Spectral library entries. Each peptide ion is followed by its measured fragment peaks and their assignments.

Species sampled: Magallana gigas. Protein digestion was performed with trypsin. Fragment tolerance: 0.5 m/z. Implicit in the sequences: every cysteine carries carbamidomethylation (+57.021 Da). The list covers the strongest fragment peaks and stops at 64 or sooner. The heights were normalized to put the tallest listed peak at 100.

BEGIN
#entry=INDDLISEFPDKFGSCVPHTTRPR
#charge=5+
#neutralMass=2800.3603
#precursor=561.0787
mass/charge|Relative [%]|annotation
342.6|2.5|
433.0|11.3|y(7)(2+)
439.7|9.0|
440.5|4.0|
442.4|1.5|
457.3|1.5|
458.3|3.4|b(4)
476.4|13.2|
504.2|2.7|
508.4|1.6|
509.1|1.7|
510.4|1.5|
515.4|1.4|
521.7|2.4|
524.5|3.4|
525.6|2.1|
526.3|2.8|
530.4|22.0|
531.2|2.6|
536.0|1.8|
539.1|1.8|
551.6|2.3|
553.2|7.4|
554.2|2.2|
571.3|7.2|b(5)
579.7|4.0|
580.6|2.6|
583.0|1.6|
585.9|100.0|y(15)(3+)
586.7|4.2|
587.4|4.7|
605.4|1.5|
616.6|2.2|
628.9|3.1|
634.8|30.2|y(16)(3+) or y(11)(2+)
635.4|11.9|
636.1|3.8|
644.7|7.4|
664.9|2.0|
667.5|1.5|
668.5|1.7|
673.4|7.8|
677.9|12.5|y(17)(3+)
678.9|2.3|
684.4|5.1|b(6)
685.4|2.7|b(6) M+1
689.0|2.3|
701.0|7.1|
707.0|49.4|y(18)(3+)
708.1|10.0|
738.7|1.5|
739.8|1.6|
744.8|10.2|y(19)(3+)
754.5|1.4|
783.0|2.0|
814.4|1.8|
820.5|2.1|
821.1|1.5|
882.4|2.0|
895.6|1.4|
899.8|1.6|
900.5|9.1|b(8)
901.5|3.4|b(8) M+1
902.4|2.0|
END
Probability correct: 0.99

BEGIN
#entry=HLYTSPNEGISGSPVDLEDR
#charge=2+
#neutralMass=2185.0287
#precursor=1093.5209
mass/charge|Relative [%]|annotation
396.2|31.7|b(3)-H2O
414.3|13.7|b(3)
497.3|12.0|b(4)-H2O
515.3|8.6|b(4)
532.3|45.3|y(4)
533.3|8.4|y(4) M+1
566.4|8.5|
584.3|12.6|b(5)-H2O
602.4|16.0|b(5)
647.4|8.9|y(5)
762.9|9.9|
792.9|9.5|y(15)(2+)
793.7|8.5|
836.7|9.8|y(16)(2+)
843.5|50.4|y(7)
844.5|20.1|y(7) M+1
930.4|8.7|y(8)
942.5|15.7|b(8)
968.6|15.6|y(18)(2+)
987.4|30.2|y(9)
1016.2|11.7|
1022.1|10.4|
1044.8|9.6|
1049.1|8.2|
1053.4|11.7|
1056.4|9.5|
1058.0|14.7|
1058.7|18.5|
1063.1|10.5|
1067.1|9.0|
1070.7|10.4|
1071.7|18.1|
1074.5|58.3|y(10)
1075.7|100.0|
1076.6|33.5|
1077.9|8.2|
1084.4|39.4|p-H2O(2+)
1085.2|17.8|
1112.5|23.8|b(10)
1113.6|15.2|b(10) M+1
1181.6|9.1|b(11)-H2O
1187.5|10.8|y(11)
1199.7|9.4|b(11)
1244.6|42.0|y(12)
1245.7|12.6|y(12) M+1
1285.5|8.4|
1325.6|8.4|b(13)-H2O
1343.7|27.0|b(13)
1344.6|9.5|b(13) M+1
1373.7|20.3|y(13)
1384.8|10.0|
1487.7|10.2|y(14)
1567.8|10.1|y(15)-NH3
1584.7|87.8|y(15)
1585.8|58.5|y(15) M+1
1636.9|8.6|
1654.9|39.7|b(16)
1655.8|22.1|b(16) M+1
1671.8|33.8|y(16)
1672.9|35.4|y(16) M+1
1772.9|38.2|y(17)
1773.9|28.4|y(17) M+1
1936.5|42.2|
1937.6|50.0|
END
Probability correct: 0.99

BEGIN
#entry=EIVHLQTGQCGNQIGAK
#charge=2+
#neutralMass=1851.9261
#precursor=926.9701
mass/charge|Relative [%]|annotation
461.3|4.0|b(4)-H2O
479.3|8.5|b(4)
529.1|5.6|
564.4|4.5|a(5)
574.4|5.8|b(5)-H2O
592.5|8.7|b(5)
687.5|3.1|y(7)
692.8|9.9|
702.4|5.4|b(6)-H2O
720.5|6.6|b(6)
721.4|3.1|b(6) M+1
724.5|3.8|
728.5|9.4|
734.2|3.3|
736.6|3.1|
747.6|6.0|
748.5|12.4|
756.6|34.6|y(14)(2+)
757.4|60.5|
798.6|3.6|
804.4|4.8|b(7)-NH3
806.1|13.1|y(15)(2+)
815.5|7.1|
821.5|4.6|b(7)
847.2|5.8|
848.4|4.0|
854.5|4.5|
863.1|8.6|
871.4|23.7|
887.5|3.3|
896.8|4.9|
905.3|4.0|
909.6|34.3|
910.5|12.9|
912.0|4.9|
913.5|3.2|
914.6|4.7|
918.2|100.0|p-H2O(2+)
919.2|29.6|
920.0|7.9|
966.6|4.8|
985.6|39.0|
1006.5|7.0|b(9)
1007.6|3.9|b(9) M+1
1020.4|5.7|
1032.5|13.3|y(10)
1033.5|7.4|y(10) M+1
1041.4|5.3|
1074.4|11.5|
1100.5|4.5|
1110.5|3.8|
1128.4|12.9|
1133.5|18.6|y(11)
1134.6|8.1|y(11) M+1
1135.6|3.6|
1244.5|8.8|y(12)-NH3
1245.5|8.0|y(12)-NH3 M+1
1261.7|15.5|y(12)
1262.7|6.3|y(12) M+1
1374.7|9.6|y(13)
1375.7|9.3|y(13) M+1
1466.7|4.1|
1578.8|4.3|b(14)
1579.9|3.4|b(14) M+1
END
Probability correct: 0.99

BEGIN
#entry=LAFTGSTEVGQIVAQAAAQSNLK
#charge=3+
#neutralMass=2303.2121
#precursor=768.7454
mass/charge|Relative [%]|annotation
374.3|14.8|y(3)
461.3|32.7|y(4)
586.4|10.6|
589.3|25.4|y(5)
603.0|22.8|b(12)(2+)
643.5|11.9|b(13)-H2O(2+) or y(6)-NH3
652.5|39.9|b(13)(2+)
660.4|49.5|y(6)
661.4|18.1|y(6) M+1
686.3|8.6|
687.8|11.3|
688.4|12.4|
696.2|7.6|
700.5|8.2|
701.8|7.6|
714.4|10.6|y(7)-NH3
731.5|73.2|y(7)
732.5|19.7|y(7) M+1
739.5|11.9|
749.3|11.0|
750.3|13.2|
751.5|23.8|
752.4|10.8|
757.2|46.0|
757.9|7.8|
759.7|9.0|
778.7|8.4|
787.7|100.0|b(16)(2+)
788.6|14.2|
801.7|8.1|
802.5|30.2|y(8)
803.5|9.8|y(8) M+1
807.4|9.7|b(8)
813.8|8.4|
823.2|61.6|b(17)(2+)
824.0|9.5|
858.4|19.7|
859.1|21.2|
906.5|28.1|b(9)
907.6|15.8|b(9) M+1
913.6|11.0|b(19)-H2O(2+) or y(9)-NH3
922.5|23.4|b(19)(2+)
930.5|20.0|y(9)
931.5|9.0|y(9) M+1
936.5|10.2|y(19)(2+)
937.2|9.9|
944.7|9.8|
951.4|7.7|
966.3|55.8|b(20)(2+)
967.0|10.2|
987.2|18.6|y(20)(2+)
1001.5|16.4|y(10)
1002.6|9.0|y(10) M+1
1023.1|9.4|b(21)(2+)
1060.8|12.3|y(21)(2+)
1061.7|9.9|
1079.8|55.2|b(22)(2+)
1080.6|17.4|
1091.5|18.0|b(11)
1100.6|8.0|y(11)
1204.6|14.5|b(12)
1205.7|12.7|b(12) M+1
1303.7|10.2|b(13)
1304.8|8.6|b(13) M+1
END
Probability correct: 0.99